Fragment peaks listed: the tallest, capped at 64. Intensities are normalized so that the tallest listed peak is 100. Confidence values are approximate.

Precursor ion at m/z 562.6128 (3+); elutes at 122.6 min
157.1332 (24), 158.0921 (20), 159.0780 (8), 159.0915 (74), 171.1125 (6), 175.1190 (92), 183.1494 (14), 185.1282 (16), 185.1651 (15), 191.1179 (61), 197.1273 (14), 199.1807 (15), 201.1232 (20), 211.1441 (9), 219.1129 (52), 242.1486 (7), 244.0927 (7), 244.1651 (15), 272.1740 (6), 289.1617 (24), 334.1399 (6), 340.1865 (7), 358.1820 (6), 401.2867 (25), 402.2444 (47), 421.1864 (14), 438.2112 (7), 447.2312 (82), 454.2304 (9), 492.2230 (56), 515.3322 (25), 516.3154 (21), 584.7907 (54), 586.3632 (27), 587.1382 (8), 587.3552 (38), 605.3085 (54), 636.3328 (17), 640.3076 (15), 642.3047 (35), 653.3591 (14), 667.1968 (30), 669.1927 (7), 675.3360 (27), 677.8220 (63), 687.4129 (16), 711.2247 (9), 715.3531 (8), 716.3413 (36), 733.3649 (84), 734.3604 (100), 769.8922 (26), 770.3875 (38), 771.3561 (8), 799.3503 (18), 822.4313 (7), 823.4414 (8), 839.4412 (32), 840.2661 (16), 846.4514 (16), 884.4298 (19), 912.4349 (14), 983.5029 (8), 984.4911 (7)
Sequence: FAIADMGAIVLDGSGAR and a sodium ion in place of a proton (+21.982 Da), position not fixed by the fragments, highly likely, 90%
Labelled peaks:
175.1190 y1
447.2312 y5
675.3360 y7
642.3047 y13++
677.8220 y14++
734.3604 y15++
769.8922 y16++
219.1129 b2
799.3503 b8
912.4349 b9
158.0921 y1-NH3
191.1179 a2
884.4298 a9
242.1486 int(GAI)
770.3875 y16++ iso1

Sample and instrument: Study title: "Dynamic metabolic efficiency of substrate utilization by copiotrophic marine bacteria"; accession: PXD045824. The study's record names Alteromonas macleodii and Ruegeria pomeroyi DSS-3. The sample: strain: DSS-3; material: cells; medium: acetate. Proteins were cut into peptides with trypsin. Acquisition instrument: Orbitrap Fusion.